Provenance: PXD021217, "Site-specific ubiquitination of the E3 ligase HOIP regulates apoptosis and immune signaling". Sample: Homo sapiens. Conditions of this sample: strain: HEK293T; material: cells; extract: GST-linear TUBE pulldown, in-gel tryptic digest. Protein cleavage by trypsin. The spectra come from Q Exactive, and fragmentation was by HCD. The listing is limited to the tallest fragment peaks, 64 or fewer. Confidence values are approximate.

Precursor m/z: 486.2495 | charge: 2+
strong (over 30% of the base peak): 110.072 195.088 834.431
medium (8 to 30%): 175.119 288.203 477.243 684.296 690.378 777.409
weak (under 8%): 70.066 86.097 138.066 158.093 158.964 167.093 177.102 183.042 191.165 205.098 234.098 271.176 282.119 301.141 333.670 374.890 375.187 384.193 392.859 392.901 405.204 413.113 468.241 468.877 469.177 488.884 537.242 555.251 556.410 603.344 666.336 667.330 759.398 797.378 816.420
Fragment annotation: immonium L/I = 86.097; immonium H = 110.072; y(1)-NH3 = 158.093; a(2) = 167.093; y(1) = 175.119; b(2) = 195.088; y(2)-NH3 = 271.176; b(3) = 282.119; y(2) = 288.203; precursor-H2O²⁺ = 477.243; b(6)-H2O = 537.242; b(6) = 555.251; y(5) = 603.344; b(7) = 684.296; y(6) = 690.378; y(7)-H2O = 759.398; y(7) = 777.409; b(8) = 797.378; y(8)-H2O = 816.420; y(8) = 834.431
Call: HGSSSVELR
Confidence: very strong, 99%
Theoretical neutral mass: 970.4832 Da; Precursor error: +1.3 ppm; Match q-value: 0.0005; Protein match: Filaggrin-2 (FLG2, Q5D862); Protein positions: 197-205; Organism: Homo sapiens; Observed mass: 970.484 Da; Order not shown by the fragments: S5-V6